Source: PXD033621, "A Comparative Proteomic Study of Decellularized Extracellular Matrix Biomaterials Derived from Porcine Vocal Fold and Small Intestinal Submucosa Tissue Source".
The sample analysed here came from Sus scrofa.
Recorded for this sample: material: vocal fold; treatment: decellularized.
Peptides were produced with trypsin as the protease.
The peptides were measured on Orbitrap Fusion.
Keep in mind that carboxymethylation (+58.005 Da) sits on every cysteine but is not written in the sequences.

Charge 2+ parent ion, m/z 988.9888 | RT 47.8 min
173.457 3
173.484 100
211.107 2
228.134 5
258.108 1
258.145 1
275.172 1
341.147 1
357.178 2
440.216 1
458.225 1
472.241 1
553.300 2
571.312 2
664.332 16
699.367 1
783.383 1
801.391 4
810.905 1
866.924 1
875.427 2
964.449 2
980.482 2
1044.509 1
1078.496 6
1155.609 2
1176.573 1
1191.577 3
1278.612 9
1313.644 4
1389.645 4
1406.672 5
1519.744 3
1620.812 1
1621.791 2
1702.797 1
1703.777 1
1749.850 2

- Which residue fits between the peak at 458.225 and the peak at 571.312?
  The observed gap, 113.087, agrees with the residue mass of leucine or isoleucine (L/I), 113.084.

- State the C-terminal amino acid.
  Lysine (K)

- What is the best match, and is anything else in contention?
  VQETLQSINYHPYEQK
P(correct): 0.99

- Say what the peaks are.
  211.107 (b2-NH3), 228.134 (b2), 258.108 (int(QE)), 258.145 (y2-NH3), 275.172 (y2), 357.178 (b3), 440.216 (b4-H2O), 458.225 (b4), 472.241 (int(QETL)), 553.300 (b5-H2O), 571.312 (b5), 664.332 (y5), 699.367 (b6), 783.383 (y6-H2O), 801.391 (y6), 810.905 (y13^2), 866.924 (y14-NH3^2), 875.427 (y14^2), 964.449 (y7), 980.482 (p-NH3^2), 1078.496 (y8), 1191.577 (y9), 1278.612 (y10), 1313.644 (b11), 1389.645 (y11-NH3), 1406.672 (y11), 1519.744 (y12), 1620.812 (y13), 1702.797 (b14), 1749.850 (y14)

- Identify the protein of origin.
  Olfactomedin 4 (A0A8D1XEM5), residues 454 to 469 (shared; other genes: 21).

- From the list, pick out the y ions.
  y2, y5, y6, y7, y8, y9, y10, y11, y12, y13 and y14.

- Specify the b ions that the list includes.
  b2, b3, b4, b5, b6, b11 and b14.